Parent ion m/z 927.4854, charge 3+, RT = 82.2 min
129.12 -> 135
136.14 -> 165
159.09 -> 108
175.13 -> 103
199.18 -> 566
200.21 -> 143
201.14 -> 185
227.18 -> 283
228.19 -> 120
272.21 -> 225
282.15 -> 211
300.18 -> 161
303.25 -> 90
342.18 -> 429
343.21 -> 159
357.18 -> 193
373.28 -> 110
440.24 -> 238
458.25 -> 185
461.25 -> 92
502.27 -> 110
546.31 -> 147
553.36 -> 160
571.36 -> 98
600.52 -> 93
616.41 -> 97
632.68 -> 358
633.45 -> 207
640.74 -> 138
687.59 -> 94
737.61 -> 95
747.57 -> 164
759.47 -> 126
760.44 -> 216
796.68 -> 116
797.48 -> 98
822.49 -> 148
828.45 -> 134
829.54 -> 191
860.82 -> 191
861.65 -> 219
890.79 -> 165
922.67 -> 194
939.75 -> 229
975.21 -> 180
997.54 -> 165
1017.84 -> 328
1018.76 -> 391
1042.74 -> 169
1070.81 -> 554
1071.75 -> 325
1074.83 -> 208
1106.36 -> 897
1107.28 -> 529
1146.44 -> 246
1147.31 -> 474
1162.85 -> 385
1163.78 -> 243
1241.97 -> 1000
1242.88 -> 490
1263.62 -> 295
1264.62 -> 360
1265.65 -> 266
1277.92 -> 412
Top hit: LLDFGSLSNLQVTQPTVGM(+15.99)N(+0.98)FKTPR
Chance of being right: 65%
Runners-up: LLDFGSLSNLQVTQ(+0.98)PTVGM(+15.99)NFKTPR, 15%; other, 20%
Positional isomers that this scan does not fully resolve.
Observed mass: 2779.434 Da
Assigned peaks for the leading candidate:
129.12 -> 135 <unknown>
136.14 -> 165 <unknown>
159.09 -> 108 <unknown>
175.13 -> 103 <y1>
199.18 -> 566 <a2>
200.21 -> 143 <unknown>
201.14 -> 185 <unknown>
227.18 -> 283 <b2>
228.19 -> 120 <unknown>
272.21 -> 225 <y2>
282.15 -> 211 <unknown>
300.18 -> 161 <unknown>
303.25 -> 90 <unknown>
342.18 -> 429 <b3>
343.21 -> 159 <unknown>
357.18 -> 193 <unknown>
373.28 -> 110 <y3>
440.24 -> 238 <unknown>
458.25 -> 185 <unknown>
461.25 -> 92 <a4>
502.27 -> 110 <unknown>
546.31 -> 147 <b5>
553.36 -> 160 <unknown>
571.36 -> 98 <unknown>
600.52 -> 93 <unknown>
616.41 -> 97 <unknown>
632.68 -> 358 <unknown>
633.45 -> 207 <unknown>
640.74 -> 138 <unknown>
687.59 -> 94 <unknown>
737.61 -> 95 <unknown>
747.57 -> 164 <y13++>
759.47 -> 126 <unknown>
760.44 -> 216 <unknown>
796.68 -> 116 <unknown>
797.48 -> 98 <unknown>
822.49 -> 148 <unknown>
828.45 -> 134 <unknown>
829.54 -> 191 <unknown>
860.82 -> 191 <y15++>
861.65 -> 219 <unknown>
890.79 -> 165 <unknown>
922.67 -> 194 <unknown>
939.75 -> 229 <unknown>
975.21 -> 180 <unknown>
997.54 -> 165 <unknown>
1017.84 -> 328 <y18++>
1018.76 -> 391 <unknown>
1042.74 -> 169 <unknown>
1070.81 -> 554 <unknown>
1071.75 -> 325 <unknown>
1074.83 -> 208 <y19++>
1106.36 -> 897 <unknown>
1107.28 -> 529 <unknown>
1146.44 -> 246 <y21++>
1147.31 -> 474 <unknown>
1162.85 -> 385 <unknown>
1163.78 -> 243 <unknown>
1241.97 -> 1000 <unknown>
1242.88 -> 490 <unknown>
1263.62 -> 295 <unknown>
1264.62 -> 360 <y11>
1265.65 -> 266 <y11 iso1>
1277.92 -> 412 <y23++>

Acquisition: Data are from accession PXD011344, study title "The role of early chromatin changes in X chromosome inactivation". The sample is from Mus musculus. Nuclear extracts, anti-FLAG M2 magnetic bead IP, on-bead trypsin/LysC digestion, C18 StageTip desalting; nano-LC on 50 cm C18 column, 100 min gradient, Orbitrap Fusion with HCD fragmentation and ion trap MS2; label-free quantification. Experimental condition: strain: TX1072 female embryonic stem cell line or derived clone; material: embryonic stem cell nuclear extract; extract: anti-FLAG immunoprecipitation, on-bead digest. Protein cleavage by trypsin. The measurements used Orbitrap Fusion as the mass spectrometer and HCD for fragmentation. Fragment masses are of low resolution, good to about 0.5 m/z.